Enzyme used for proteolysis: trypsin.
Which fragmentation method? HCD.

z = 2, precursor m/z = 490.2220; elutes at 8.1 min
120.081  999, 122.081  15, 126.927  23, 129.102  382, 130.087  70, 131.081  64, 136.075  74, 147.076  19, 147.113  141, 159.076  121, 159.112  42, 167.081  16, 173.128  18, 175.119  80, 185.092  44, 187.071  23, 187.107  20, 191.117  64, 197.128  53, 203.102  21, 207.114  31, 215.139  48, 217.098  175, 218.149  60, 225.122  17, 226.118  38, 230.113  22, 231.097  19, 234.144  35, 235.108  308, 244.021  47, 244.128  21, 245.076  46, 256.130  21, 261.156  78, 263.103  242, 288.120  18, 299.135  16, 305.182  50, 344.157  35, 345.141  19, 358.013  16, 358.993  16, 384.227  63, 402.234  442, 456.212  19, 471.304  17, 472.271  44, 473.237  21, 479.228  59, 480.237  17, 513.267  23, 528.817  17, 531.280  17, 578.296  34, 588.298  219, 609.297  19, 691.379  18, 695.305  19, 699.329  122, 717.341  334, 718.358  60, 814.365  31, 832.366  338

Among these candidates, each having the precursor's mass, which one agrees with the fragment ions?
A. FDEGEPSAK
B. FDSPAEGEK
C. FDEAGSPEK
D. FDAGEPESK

The answer is A. How many b and y ions match? 9 for A, 4 for B, 5 for C and 5 for D.

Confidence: 99%
Marked peaks:
- imm(F), 120.081
- y4, 402.234
- y1-H2O, 129.102
- y8, 832.366
- y7, 717.341
- a2, 235.108
- b2, 263.103
- y6, 588.298
- y1, 147.113
- y7-H2O, 699.329
- SA internal, 159.076
- y1-NH3, 130.087
- SA-CO internal, 131.081
- y4-H2O, 384.227
- y2, 218.149
- y3, 305.182
- DE internal, 245.076
- PS internal, 185.092
- y8-H2O, 814.365
- EG internal, 187.071
- y5-H2O, 513.267
- PSA internal, 256.130
- y5, 531.280
- PS-H2O internal, 167.081